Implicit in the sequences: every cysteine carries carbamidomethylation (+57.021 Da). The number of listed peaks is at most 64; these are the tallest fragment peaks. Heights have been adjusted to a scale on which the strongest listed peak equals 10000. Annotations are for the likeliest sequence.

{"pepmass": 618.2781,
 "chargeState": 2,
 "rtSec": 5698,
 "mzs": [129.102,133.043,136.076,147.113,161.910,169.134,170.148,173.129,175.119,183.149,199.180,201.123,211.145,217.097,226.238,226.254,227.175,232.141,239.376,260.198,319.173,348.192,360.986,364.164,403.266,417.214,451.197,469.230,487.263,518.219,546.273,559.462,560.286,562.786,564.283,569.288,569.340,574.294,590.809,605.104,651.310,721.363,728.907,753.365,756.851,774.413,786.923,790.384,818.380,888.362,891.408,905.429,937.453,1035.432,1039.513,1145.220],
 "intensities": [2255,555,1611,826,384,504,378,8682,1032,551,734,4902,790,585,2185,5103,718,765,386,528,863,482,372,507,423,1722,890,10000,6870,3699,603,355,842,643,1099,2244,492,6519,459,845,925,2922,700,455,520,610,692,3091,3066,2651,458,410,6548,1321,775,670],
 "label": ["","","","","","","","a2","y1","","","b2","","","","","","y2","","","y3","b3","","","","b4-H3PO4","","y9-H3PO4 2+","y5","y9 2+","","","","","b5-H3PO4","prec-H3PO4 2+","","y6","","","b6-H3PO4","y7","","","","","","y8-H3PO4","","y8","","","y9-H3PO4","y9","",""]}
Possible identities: {"SIFS[+79.9663]FSPASGR": "99%"}
Molecular formula: C52H79N14O19P; Precursor error: +2.7 ppm; Bond coverage: 8 of 10; Precursor neutral mass: 1234.542 Da

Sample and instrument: The biological source of the sample is Arabidopsis thaliana. Proteolytic enzyme: trypsin. The fragmentation method was HCD, and the measurements were made on Q Exactive.